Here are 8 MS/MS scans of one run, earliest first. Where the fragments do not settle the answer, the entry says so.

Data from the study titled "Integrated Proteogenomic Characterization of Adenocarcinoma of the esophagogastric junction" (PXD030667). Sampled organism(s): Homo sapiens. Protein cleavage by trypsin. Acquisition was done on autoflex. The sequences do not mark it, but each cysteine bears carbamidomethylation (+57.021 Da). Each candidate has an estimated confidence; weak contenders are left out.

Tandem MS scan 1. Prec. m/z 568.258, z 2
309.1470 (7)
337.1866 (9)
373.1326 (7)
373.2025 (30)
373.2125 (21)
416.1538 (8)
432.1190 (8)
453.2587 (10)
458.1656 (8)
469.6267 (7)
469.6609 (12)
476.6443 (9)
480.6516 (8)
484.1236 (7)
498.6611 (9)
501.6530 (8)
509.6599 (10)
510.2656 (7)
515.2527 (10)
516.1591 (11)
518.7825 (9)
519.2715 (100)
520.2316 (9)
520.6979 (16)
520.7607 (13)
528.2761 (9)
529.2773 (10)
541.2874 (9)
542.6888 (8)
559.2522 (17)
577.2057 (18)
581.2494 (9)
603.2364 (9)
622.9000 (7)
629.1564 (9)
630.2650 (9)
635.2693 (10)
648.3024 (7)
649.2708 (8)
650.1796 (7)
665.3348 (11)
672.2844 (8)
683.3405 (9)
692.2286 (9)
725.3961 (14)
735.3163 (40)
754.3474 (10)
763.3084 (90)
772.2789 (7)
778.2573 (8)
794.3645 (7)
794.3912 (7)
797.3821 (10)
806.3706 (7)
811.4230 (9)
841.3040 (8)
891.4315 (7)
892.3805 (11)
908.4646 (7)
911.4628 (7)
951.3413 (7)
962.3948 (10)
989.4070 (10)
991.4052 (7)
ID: SRS(ph)PSPAPEK
Certainty: 55%
Could also be: SRSPS(ph)PAPEK, probability 35%
Same sequence; the site is what is uncertain.
Precursor neutral mass: 1134.501 Da
Peak identities (first sequence):
precursor-H3PO4++	519.2715
b7	763.3084
a7	735.3163
y3	373.2125
b5-H2O	577.2057
precursor-H2O++	559.2522
y7	725.3961
y8	892.3805
b7-H3PO4	665.3348
b9	989.4070
y5	541.2874
y8-H3PO4	794.3912
b9-H3PO4	891.4315

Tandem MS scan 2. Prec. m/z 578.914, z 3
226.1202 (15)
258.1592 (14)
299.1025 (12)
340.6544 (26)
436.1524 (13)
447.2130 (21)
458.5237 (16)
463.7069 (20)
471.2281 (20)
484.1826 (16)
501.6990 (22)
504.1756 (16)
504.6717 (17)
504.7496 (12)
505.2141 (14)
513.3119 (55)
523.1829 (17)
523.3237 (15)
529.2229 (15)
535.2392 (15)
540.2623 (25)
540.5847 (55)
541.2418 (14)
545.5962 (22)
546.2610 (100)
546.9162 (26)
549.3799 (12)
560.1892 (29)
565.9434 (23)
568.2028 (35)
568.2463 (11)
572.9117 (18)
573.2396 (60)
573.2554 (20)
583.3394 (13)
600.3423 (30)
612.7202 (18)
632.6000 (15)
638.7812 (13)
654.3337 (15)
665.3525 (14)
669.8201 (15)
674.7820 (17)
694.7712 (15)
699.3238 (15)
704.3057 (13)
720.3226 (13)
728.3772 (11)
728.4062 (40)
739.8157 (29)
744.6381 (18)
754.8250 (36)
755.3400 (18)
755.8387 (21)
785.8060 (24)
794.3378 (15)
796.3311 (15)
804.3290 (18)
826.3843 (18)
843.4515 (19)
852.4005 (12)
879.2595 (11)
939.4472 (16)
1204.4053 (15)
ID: KEESHS(ph)NDQSPQIR
Certainty: 55%
Could also be: KEES(ph)HSNDQSPQIR, probability 45%
Same sequence; the site is what is uncertain.
Precursor neutral mass: 1733.720 Da
Peak identities (first sequence):
precursor-H3PO4+++	546.2610
precursor-NH3+++	573.2396
y4	513.3119
y6	728.4062
b9++	568.2028
y5	600.3423
b6-H3PO4++	340.6544
precursor-H2O+++	572.9117
y11++	674.7820
b8++	504.1756
b7-H3PO4	794.3378

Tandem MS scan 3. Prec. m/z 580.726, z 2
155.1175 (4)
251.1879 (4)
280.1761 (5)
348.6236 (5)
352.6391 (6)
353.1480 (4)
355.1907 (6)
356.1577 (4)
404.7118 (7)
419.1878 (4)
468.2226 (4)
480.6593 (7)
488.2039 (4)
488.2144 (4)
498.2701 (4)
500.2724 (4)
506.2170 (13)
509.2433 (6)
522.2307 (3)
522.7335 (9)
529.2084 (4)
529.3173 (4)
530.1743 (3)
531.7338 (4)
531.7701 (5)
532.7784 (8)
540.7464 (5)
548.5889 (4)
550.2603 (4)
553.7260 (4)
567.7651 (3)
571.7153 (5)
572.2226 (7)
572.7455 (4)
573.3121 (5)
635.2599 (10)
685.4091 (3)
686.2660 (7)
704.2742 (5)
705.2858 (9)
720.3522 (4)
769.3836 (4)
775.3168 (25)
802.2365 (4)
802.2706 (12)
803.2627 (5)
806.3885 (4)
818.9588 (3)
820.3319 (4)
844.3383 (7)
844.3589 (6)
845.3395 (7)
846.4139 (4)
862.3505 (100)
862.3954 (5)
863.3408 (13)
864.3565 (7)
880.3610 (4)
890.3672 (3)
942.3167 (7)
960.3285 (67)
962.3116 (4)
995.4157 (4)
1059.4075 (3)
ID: TVSAS(ph)ESEDR
Certainty: 99%
Could also be: n/a
Modified residues: phosphorylation on S5
Formula: C41H70N13O24P
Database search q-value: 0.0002
Precursor neutral mass: 1159.437 Da
Peak identities:
y8-H3PO4	862.3505
y8	960.3285
y7-H3PO4	775.3168
y4	506.2170
y6	802.2706
y5	635.2599
precursor-NH3++	572.2226
y8++	480.6593
y8-H2O	942.3167
y6-H3PO4++	352.6391
y6-H3PO4	704.2742
precursor-H2O++	571.7153
precursor-H3PO4++	531.7338
y3	419.1878
y4-H2O	488.2144
y9	1059.4075

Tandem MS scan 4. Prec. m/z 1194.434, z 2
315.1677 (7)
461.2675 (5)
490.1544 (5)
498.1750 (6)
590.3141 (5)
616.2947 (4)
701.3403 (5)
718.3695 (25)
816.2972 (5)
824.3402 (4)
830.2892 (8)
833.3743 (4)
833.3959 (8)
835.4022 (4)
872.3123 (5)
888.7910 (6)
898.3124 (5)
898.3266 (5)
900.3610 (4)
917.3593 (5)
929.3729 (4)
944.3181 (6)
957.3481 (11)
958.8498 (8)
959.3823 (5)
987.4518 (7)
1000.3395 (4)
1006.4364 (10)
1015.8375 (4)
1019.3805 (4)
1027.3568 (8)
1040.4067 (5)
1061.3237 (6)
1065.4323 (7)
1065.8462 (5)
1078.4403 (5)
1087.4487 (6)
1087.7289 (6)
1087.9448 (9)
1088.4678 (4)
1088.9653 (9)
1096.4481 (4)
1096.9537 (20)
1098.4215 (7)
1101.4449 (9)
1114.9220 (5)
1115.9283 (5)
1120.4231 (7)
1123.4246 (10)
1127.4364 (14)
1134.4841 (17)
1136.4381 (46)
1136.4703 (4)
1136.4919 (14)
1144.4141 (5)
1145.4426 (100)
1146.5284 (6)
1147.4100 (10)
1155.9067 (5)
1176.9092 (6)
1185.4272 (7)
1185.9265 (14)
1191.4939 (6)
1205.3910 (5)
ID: TGVTSTS(ph)DS(ph)EEEGDDQEGEKK
Certainty: 60%
Could also be: T(ph)GVTSTSDS(ph)EEEGDDQEGEKK, probability 15%; another sequence or form, probability 25%
Same sequence; the site is what is uncertain.
Precursor neutral mass: 2386.853 Da
Peak identities (first sequence):
precursor-H3PO4++	1145.4426
y6	718.3695
y10	1134.4841
precursor-NH3++	1185.9265
y7	833.3959
b10-H3PO4	1027.3568
precursor-H2O++	1185.4272
y18++	1065.8462
y5	590.3141
b9-H3PO4	898.3124
y6-NH3	701.3403
y4	461.2675
y15-H3PO4++	872.3123
b7-H3PO4	616.2947

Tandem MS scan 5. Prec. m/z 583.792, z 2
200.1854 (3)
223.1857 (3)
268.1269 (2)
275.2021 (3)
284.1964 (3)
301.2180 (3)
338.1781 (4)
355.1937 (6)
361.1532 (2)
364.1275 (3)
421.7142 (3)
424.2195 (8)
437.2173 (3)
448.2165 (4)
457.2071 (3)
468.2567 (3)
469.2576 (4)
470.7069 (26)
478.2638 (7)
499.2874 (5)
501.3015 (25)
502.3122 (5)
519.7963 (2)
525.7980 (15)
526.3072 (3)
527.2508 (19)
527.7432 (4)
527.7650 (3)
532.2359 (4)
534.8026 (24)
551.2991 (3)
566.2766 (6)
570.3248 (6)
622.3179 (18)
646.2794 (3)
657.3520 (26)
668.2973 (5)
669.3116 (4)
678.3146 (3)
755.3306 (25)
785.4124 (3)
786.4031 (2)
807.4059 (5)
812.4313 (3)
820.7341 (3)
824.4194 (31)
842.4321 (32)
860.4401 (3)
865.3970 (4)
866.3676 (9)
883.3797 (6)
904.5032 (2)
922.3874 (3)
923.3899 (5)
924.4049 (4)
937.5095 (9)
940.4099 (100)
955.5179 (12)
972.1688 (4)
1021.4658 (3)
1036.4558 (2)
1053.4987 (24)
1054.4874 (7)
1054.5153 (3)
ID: ILGQSS(ph)PEKK
Certainty: 99%
Could also be: n/a
Modified residues: phosphorylation on S6
Formula: C47H84N13O19P
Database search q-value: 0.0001
Precursor neutral mass: 1165.569 Da
Peak identities:
y8	940.4099
y8-H3PO4	842.4321
y8++	470.7069
y6-H3PO4	657.3520
y4	501.3015
y6	755.3306
precursor-H3PO4++	534.8026
y9	1053.4987
y9++	527.2508
y9-H3PO4	955.5179
y7-NH3	866.3676
y9-H3PO4++	478.2638
int(PEK)	355.1937
y7	883.3797
y5-H3PO4	570.3248
y5	668.2973
b5	499.2874
y8-NH3	923.3899
y8-H2O	922.3874
b3	284.1964
y8-H3PO4++	421.7142
y7-H3PO4	785.4124
y9-NH3	1036.4558

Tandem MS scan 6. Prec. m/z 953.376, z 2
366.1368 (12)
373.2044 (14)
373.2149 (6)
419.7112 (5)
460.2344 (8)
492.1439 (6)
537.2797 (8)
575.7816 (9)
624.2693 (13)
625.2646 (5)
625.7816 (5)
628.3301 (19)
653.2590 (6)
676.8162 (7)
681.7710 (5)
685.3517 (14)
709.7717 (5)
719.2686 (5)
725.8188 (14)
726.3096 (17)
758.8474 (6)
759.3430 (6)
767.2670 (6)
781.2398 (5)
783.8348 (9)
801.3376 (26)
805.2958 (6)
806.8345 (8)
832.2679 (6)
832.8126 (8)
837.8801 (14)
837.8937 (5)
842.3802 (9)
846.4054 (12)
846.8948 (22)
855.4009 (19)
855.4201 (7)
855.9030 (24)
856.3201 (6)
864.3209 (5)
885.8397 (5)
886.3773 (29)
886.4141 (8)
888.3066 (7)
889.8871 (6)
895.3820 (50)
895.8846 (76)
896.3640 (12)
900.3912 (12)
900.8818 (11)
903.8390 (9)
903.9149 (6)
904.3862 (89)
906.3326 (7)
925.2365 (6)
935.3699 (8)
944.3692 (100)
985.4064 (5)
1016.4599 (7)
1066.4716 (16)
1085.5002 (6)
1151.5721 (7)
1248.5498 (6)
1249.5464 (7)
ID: ELKS(ph)DASS(ph)DQGPASPEK
Certainty: 45%
Could also be: ELKS(ph)DAS(ph)SDQGPASPEK, probability 30%; ELKSDAS(ph)S(ph)DQGPASPEK, probability 10%
Same sequence; the site is what is uncertain.
Precursor neutral mass: 1904.737 Da
Peak identities (first sequence):
precursor-H2O++	944.3692
precursor-H3PO4++	904.3862
y6	628.3301
y7	685.3517
y3	373.2044
y4	460.2344
b5	653.2590
b14++	767.2670
y14-H3PO4++	719.2686

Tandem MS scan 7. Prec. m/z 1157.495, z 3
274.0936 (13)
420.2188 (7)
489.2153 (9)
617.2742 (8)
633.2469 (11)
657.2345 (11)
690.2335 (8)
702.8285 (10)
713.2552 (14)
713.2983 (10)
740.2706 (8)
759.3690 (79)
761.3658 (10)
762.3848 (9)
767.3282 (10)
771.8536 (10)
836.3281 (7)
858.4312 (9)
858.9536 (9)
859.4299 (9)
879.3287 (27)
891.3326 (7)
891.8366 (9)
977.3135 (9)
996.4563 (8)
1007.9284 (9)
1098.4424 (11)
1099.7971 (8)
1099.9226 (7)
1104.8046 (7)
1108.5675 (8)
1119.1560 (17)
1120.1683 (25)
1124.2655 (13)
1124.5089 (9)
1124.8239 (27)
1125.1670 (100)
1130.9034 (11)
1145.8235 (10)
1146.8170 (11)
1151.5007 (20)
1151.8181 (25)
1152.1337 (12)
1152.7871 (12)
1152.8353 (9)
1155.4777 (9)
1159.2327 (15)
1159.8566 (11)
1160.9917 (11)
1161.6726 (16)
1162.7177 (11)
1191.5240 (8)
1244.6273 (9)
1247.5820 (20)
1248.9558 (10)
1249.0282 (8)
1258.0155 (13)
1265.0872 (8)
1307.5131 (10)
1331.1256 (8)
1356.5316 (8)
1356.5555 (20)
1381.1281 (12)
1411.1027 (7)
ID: SSSQRS(ph)PS(ph)PGPNHTSNSSNASNATVVPQNSSAR
Certainty: 20%
Could also be: S(ph)SSQRSPS(ph)PGPNHTSNSSNASNATVVPQNSSAR, probability 15%; SS(ph)SQRSPS(ph)PGPNHTSNSSNASNATVVPQNSSAR, probability 10%; SSS(ph)QRSPS(ph)PGPNHTSNSSNASNATVVPQNSSAR, probability 5%; another sequence or form, probability 50%
Same sequence; the site is what is uncertain.
Precursor neutral mass: 3469.463 Da
Peak identities (first sequence):
precursor-H3PO4+++ isotope	1125.1670
y7	759.3690
b8-H3PO4	879.3287
precursor-H3PO4+++	1124.8239
precursor-NH3+++	1151.8181
precursor-H2O+++	1151.5007
b26++	1356.5555
y25++	1247.5820
b6	713.2552
b25-H3PO4++	1258.0155
b24-NH3++	1248.9558
y8 isotope	859.4299
b16++ isotope	891.8366
y8	858.4312
b8	977.3135
b13++	740.2706
y20++	996.4563
y4	420.2188
b16++	891.3326

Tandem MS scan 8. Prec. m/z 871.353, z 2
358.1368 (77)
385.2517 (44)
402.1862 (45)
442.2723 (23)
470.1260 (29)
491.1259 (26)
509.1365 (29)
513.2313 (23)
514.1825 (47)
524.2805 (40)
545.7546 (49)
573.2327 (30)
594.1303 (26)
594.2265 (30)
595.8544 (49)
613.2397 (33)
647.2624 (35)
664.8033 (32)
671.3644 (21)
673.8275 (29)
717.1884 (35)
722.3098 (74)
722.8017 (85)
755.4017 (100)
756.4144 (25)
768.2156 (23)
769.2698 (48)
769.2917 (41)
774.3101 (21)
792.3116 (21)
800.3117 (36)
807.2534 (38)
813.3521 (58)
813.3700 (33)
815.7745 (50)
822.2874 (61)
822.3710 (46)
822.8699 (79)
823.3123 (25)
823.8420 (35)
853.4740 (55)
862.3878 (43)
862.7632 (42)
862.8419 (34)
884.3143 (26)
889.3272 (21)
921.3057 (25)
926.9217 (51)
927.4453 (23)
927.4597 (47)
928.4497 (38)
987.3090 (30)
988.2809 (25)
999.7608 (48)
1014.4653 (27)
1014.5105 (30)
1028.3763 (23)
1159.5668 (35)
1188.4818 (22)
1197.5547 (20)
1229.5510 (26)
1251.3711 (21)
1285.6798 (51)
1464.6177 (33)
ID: NSS(ph)SAGSGSGDPSEGLPR
Certainty: 25%
Could also be: NSSS(ph)AGSGSGDPSEGLPR, probability 20%; NSSSAGS(ph)GSGDPSEGLPR, probability 20%; NS(ph)SSAGSGSGDPSEGLPR, probability 15%; another sequence or form, probability 20%
Same sequence; the site is what is uncertain.
Precursor neutral mass: 1740.691 Da
Peak identities (first sequence):
y7	755.4017
precursor-H3PO4++ isotope	822.8699
b4-H3PO4	358.1368
y9	927.4597
precursor-H3PO4++	822.3710
y3	385.2517
precursor-NH3++	862.8419
b7-H3PO4	573.2327
b11	987.3090
b5-H2O	509.1365
y10	1014.4653
y4	442.2723
b10-H3PO4	774.3101
b11-H3PO4	889.3272
y13-H2O	1197.5547